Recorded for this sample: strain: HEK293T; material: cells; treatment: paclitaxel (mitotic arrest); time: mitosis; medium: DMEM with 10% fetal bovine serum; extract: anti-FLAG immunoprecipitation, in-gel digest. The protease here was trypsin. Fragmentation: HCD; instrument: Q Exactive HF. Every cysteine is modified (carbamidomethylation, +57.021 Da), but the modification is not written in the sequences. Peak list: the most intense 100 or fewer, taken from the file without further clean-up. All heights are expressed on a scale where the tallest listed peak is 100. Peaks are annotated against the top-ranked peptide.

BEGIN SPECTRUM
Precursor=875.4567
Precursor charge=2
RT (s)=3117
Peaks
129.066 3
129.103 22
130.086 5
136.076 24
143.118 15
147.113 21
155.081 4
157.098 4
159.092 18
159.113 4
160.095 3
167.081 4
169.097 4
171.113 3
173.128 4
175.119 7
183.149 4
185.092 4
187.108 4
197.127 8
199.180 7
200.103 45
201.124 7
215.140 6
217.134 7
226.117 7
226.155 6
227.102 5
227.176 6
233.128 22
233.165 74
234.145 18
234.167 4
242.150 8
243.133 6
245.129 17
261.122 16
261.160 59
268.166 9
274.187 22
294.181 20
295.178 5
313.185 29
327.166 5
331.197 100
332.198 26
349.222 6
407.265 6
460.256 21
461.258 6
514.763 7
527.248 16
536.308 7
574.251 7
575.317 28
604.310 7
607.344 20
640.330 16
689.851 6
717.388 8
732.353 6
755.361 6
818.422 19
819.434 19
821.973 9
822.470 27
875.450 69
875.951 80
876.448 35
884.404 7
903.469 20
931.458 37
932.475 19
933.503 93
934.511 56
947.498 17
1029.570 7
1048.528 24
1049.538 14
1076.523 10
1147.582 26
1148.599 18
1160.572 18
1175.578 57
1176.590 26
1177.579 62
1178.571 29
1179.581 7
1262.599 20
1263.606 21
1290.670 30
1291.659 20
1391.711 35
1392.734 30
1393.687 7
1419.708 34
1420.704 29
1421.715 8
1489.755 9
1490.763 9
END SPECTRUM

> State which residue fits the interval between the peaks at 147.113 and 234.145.
Gap 87.032: serine (S), residue mass 87.032.

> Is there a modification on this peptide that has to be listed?
No, there is none to report.

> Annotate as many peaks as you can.
147.113 is y1; 234.145 is y2; 331.197 is y3; 575.317 is y5; 819.434 is y7; 1029.570 is y9; 574.251 is b5; 931.458 is b8; 514.763 is b9^2; 1175.578 is b10; 1419.708 is b12; 129.103 is y1-H2O; 130.086 is y1-NH3; 313.185 is y3-H2O; 460.256 is y4-H2O; 903.469 is a8; 1147.582 is a10; 1391.711 is a12; 875.450 is p^2; 332.198 is y3 M+1; 461.258 is y4-H2O M+1; 875.951 is p^2 M+1; 876.448 is p^2 M+2; 1176.590 is b10 M+1; 1420.704 is b12 M+1; 1421.715 is b12 M+2

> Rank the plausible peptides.
SESNRFPLPFPFPSK
How sure: 0.99
Next best: none

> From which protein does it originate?
Integrator complex subunit 14 (INTS14, Q96SY0), residues 137 to 151.

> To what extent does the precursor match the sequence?
Referenced to the computed m/z of 875.4516, the error is +5.8 ppm.

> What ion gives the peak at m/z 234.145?
The annotation at m/z 234.145 is y2, which stands for the last 2 residues (SK), charge 1+.